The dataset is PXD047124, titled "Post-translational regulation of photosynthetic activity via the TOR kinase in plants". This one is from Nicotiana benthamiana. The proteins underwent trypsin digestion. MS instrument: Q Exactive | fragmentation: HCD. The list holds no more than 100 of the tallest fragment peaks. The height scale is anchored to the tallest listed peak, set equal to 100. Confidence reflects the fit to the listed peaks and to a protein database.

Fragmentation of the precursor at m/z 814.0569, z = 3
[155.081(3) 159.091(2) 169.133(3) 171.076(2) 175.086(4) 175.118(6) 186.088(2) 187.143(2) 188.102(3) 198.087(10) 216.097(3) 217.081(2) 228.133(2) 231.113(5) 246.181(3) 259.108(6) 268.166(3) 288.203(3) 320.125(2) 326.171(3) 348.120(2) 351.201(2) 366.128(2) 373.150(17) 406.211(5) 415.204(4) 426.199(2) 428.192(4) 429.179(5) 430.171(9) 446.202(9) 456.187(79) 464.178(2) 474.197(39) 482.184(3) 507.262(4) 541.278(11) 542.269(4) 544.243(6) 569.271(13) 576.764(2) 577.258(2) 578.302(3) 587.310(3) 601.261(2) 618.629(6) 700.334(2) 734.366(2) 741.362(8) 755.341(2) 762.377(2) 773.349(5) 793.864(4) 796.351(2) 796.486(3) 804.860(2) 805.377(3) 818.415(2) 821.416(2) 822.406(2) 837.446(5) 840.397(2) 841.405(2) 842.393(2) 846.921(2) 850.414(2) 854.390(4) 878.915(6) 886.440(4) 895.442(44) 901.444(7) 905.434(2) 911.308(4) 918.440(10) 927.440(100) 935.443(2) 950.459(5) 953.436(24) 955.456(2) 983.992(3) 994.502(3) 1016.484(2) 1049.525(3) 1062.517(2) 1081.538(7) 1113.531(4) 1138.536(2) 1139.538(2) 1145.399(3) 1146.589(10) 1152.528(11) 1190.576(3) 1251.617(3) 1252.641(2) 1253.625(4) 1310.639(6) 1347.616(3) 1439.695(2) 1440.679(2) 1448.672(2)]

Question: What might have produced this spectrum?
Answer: (pyro)-QFNTIPGLM(ox)EGTAKPDYATC(cam)VK - 0.99

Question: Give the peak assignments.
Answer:
internal-PG: 155.081
internal-NT-CO: 188.102
internal-NT-H2O: 198.087
internal-NT: 216.097
a2: 231.113
y2: 246.181
b2: 259.108
internal-IPG: 268.166
b3: 373.150
y3: 406.211
internal-PGLM(ox): 415.204
a4: 446.202
b4-H2O: 456.187
b4: 474.197
y4: 507.262
y9(2+): 541.278
internal-PGLM(ox)E: 544.243
b5-H2O: 569.271
y5: 578.302
b7: 741.362
y14(2+): 793.864
b16-H2O(2+): 841.405
y16-CH4SO(2+): 846.921
b16(2+): 850.414
y16(2+): 878.915
y17-CH4SO(2+): 895.442
y17-H2O(2+): 918.440
y17(2+): 927.440
y8-H2O: 935.443
y8: 953.436
y18(2+): 983.992
y9: 1081.538
b21-H2O(2+): 1138.536
y11: 1253.625
y12: 1310.639
y13: 1439.695

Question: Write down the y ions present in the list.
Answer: y2, y3, y4, y5, y8, y9, y11, y12, y13, y14, y16, y17 and y18.